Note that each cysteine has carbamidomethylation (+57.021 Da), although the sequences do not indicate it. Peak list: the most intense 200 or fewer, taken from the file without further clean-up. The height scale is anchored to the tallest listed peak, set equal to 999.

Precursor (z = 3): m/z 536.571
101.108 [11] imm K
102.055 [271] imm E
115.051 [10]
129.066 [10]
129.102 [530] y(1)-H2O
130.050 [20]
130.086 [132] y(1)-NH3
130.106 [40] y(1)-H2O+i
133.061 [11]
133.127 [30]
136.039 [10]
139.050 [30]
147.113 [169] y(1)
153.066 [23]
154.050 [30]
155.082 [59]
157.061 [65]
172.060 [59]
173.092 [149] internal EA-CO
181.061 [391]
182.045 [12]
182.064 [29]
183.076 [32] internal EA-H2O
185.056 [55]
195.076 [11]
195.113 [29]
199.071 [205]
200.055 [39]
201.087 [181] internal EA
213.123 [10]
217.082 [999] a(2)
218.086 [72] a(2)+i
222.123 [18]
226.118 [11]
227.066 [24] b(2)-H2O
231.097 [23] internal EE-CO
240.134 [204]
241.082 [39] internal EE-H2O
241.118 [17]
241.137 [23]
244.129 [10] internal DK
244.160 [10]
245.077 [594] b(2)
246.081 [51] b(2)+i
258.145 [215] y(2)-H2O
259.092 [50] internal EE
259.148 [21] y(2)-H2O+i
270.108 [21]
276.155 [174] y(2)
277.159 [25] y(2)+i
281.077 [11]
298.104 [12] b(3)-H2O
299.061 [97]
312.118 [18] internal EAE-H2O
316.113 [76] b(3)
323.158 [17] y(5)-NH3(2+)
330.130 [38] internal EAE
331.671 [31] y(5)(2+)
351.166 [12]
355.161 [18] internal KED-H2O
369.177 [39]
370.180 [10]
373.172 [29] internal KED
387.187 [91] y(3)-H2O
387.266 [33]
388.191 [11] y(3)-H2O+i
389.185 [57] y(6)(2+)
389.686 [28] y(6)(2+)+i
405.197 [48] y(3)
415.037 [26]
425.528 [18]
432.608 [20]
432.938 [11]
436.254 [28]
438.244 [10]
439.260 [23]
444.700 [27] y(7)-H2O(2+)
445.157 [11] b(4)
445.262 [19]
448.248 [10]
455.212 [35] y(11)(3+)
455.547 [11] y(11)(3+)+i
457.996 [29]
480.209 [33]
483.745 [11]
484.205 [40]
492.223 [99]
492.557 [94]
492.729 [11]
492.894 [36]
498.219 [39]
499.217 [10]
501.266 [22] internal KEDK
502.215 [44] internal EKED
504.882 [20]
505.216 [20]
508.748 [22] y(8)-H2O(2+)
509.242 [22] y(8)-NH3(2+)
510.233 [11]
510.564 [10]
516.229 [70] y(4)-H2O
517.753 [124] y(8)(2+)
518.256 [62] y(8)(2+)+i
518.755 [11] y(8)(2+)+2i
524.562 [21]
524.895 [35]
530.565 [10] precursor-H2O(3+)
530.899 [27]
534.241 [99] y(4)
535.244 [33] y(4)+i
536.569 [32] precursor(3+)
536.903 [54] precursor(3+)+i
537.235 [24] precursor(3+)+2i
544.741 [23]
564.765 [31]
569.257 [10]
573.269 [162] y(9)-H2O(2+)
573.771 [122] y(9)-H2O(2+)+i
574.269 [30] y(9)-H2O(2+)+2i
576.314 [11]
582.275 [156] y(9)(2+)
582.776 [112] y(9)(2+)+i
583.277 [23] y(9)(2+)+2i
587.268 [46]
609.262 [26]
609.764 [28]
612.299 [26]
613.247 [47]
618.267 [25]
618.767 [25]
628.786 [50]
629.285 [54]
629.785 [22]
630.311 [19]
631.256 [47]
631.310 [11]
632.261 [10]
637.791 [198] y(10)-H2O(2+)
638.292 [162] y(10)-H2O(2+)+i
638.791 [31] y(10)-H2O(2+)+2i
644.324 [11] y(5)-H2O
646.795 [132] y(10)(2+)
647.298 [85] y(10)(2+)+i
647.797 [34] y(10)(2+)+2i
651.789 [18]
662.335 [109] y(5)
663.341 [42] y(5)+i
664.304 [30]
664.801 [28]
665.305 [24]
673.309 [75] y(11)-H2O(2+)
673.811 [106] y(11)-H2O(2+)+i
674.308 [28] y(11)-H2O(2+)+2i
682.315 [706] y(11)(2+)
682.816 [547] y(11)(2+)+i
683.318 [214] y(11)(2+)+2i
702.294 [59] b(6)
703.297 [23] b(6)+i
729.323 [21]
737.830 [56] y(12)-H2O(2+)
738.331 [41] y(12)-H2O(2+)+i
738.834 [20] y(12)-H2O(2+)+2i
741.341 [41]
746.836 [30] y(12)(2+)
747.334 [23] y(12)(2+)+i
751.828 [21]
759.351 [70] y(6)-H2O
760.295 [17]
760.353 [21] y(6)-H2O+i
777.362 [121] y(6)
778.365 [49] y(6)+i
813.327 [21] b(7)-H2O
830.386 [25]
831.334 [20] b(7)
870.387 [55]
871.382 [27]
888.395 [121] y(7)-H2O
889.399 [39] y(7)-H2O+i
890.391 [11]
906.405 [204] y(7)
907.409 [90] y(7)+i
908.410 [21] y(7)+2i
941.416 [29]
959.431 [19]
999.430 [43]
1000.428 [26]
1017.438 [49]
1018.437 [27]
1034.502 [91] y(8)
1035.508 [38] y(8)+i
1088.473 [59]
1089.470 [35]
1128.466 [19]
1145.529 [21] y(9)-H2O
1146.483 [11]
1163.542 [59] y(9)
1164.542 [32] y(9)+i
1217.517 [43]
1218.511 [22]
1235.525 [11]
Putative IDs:
1) DEAEEKEDKEEEK: very high
Chemical formula: C64H102N16O32
Calculated monoisotopic mass: 1606.6846 Da
Share of listed intensity explained: 72%
Bond coverage: 12 of 12
Protein's organism: Homo sapiens
Neutral mass: 1606.691 Da
Residues whose order the peaks leave open: none

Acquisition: Sample species: Homo sapiens. Sample details: strain: HCT116; material: cells; medium: SILAC RPMI 1640 with dialysed fetal bovine serum; extract: TiO2 phosphopeptide enrichment; method: triple SILAC, Q Exactive DDA Top10 phosphoproteome. Method used for fragmentation: HCD.